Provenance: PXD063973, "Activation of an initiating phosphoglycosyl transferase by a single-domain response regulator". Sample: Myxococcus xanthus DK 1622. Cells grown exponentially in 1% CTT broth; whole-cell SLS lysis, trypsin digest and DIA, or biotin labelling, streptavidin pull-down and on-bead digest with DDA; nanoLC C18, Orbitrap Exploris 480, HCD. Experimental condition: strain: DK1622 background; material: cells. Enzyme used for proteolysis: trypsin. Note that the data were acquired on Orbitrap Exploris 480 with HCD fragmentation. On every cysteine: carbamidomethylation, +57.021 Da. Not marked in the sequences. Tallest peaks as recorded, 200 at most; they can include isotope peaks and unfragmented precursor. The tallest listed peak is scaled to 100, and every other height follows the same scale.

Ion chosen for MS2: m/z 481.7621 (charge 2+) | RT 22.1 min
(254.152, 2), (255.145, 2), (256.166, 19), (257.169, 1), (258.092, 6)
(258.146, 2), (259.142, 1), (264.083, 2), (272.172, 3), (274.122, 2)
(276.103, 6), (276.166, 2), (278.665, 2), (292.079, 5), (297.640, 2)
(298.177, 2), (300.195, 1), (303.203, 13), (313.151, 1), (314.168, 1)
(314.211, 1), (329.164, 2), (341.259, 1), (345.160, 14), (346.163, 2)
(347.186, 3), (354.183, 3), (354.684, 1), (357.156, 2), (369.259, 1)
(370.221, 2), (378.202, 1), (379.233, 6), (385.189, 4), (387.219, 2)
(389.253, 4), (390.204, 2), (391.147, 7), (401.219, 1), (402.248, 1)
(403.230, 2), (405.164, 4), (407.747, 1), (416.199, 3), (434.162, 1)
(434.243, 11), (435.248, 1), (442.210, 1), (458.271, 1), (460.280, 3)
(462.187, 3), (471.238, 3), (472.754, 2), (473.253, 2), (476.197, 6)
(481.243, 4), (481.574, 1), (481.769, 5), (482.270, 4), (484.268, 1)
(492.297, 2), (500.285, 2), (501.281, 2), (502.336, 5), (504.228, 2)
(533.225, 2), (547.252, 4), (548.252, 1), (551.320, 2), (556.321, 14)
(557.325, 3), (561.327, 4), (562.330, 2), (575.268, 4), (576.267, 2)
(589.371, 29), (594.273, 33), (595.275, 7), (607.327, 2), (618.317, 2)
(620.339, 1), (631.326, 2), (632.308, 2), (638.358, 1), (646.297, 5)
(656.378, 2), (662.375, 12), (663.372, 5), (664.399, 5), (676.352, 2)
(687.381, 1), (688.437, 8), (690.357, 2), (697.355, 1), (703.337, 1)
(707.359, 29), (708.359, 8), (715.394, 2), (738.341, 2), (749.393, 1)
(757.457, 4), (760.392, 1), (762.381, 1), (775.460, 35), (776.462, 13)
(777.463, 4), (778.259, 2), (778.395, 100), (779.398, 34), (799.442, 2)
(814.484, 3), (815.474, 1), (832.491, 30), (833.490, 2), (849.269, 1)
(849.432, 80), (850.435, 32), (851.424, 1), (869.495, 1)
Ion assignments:
- y3, 303.203
- y4, 434.243
- y5, 594.273
- y5^2, 297.640
- y6, 707.359
- y6^2, 354.183
- y7, 778.395
- y8, 849.432
- b3, 256.166
- p-18^2, 472.754
- p-17^2, 473.253
- CM-28 internal, 264.083
- LC internal, 274.122
- CM internal, 292.079
- ALC internal, 345.160
- CMV internal, 391.147
- LCM internal, 405.164
- AALC internal, 416.199
- ALCM internal, 476.197
- LCMV internal, 504.228
- b3 M+1, 257.169
- ALC internal M+1, 346.163
- y6^2 M+1, 354.684
- y4 M+1, 435.248
- y5 M+1, 595.275
- y6 M+1, 708.359
- y7 M+1, 779.398
- y8 M+1, 850.435
Putative peptide: IAALCMVGK
Posterior probability: 0.99
PTMs: only the fixed ones; Elemental formula: C41H75N11O11S2; Theoretical neutral mass: 961.5089 Da; Precursor mass error: +0.8 ppm; Share of listed intensity explained: 56%; Protein: Carbamoyl phosphate synthase large chain (carB, Q1D6Y8); Location: 865-873; Protein's organism: Myxococcus xanthus; Stretches of unproven order: V7-K9